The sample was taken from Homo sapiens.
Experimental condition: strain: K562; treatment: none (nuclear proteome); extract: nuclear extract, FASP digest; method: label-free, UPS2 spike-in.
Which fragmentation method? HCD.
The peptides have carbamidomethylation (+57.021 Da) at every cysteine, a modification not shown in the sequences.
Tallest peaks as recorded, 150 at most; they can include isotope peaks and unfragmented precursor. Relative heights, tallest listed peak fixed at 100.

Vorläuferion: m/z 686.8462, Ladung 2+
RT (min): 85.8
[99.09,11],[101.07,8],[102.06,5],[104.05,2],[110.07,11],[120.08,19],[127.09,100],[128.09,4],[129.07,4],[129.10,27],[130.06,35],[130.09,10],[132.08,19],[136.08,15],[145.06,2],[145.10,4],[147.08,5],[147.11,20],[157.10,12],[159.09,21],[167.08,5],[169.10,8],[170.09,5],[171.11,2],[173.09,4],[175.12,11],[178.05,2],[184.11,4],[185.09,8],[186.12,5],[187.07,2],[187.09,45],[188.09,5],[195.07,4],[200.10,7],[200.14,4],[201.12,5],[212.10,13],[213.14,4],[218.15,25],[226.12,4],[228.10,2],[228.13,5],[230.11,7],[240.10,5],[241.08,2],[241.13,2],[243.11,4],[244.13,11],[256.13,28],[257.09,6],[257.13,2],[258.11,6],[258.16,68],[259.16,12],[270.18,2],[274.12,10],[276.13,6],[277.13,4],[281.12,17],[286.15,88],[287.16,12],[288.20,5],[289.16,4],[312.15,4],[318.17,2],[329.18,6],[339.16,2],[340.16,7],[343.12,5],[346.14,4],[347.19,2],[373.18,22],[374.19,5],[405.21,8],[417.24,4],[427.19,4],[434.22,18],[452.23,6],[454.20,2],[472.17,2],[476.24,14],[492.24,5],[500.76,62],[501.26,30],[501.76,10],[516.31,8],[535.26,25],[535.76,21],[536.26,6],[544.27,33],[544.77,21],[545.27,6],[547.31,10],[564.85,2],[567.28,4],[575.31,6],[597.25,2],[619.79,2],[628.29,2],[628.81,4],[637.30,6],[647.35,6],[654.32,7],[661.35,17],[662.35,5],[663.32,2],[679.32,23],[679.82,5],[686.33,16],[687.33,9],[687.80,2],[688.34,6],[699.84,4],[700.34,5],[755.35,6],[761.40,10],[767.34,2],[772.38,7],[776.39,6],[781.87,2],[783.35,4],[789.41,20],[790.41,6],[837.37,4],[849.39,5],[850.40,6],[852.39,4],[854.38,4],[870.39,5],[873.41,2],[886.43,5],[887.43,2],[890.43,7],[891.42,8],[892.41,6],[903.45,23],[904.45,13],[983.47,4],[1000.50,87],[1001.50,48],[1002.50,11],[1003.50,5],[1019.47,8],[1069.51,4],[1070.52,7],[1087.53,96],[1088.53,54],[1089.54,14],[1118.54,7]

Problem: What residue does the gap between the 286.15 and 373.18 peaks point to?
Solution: Peak-to-peak difference 87.03; matches serine (S), residue mass 87.03.

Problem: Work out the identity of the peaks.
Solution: 147.11 y1 +K; 218.15 y2 +A; 347.19 y3 +E; 434.22 y4 +S; 547.31 y5 +L; 661.35 y6 +N; 789.41 y7 +Q; 903.45 y8 +N; 452.23 y8²⁺; 1000.50 y9 +P; 500.76 y9²⁺; 1087.53 y10 +S; 544.27 y10²⁺; 286.15 b2 +VW; 373.18 b3 +S; 129.10 y1-H2O; 130.09 y1-NH3; 200.14 y2-H2O; 201.12 y2-NH3; 329.18 y3-H2O; 772.38 y7-NH3; 886.43 y8-NH3; 983.47 y9-NH3; 492.24 y9-NH3²⁺; 1070.52 y10-NH3; 535.26 y10-H2O²⁺; 258.16 a2; 157.10 int. SP-CO; 167.08 int. SP-H2O; 184.11 int. PN-CO; 185.09 int. SP; 212.10 int. PN; 228.13 int. NL; 243.11 int. NQ; 274.12 int. WS; 427.19 int. SPNQ; 454.20 int. PNQN; 654.32 int. PNQNLS; 101.07 imm(Q); 102.06 imm(E); 159.09 imm(W); 259.16 a2 iso1; 287.16 b2 iso1; 374.19 b3 iso1; 501.26 y9²⁺ iso1; 501.76 y9²⁺ iso2; 535.76 y10-H2O²⁺ iso1; 544.77 y10²⁺ iso1; 545.27 y10²⁺ iso2; 790.41 y7 iso1; 887.43 y8-NH3 iso1; 904.45 y8 iso1; 1001.50 y9 iso1; 1002.50 y9 iso2; 1003.50 y9 iso3; 1088.53 y10 iso1; 1089.54 y10 iso2

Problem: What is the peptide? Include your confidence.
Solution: VWSPNQNLSEAK
Certainty: firm, 99%
Not ruled out: nothing close

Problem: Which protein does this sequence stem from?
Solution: REST corepressor 1 (RCOR1, Q9UKL0), residues 137 to 148.

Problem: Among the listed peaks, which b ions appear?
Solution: b2 and b3.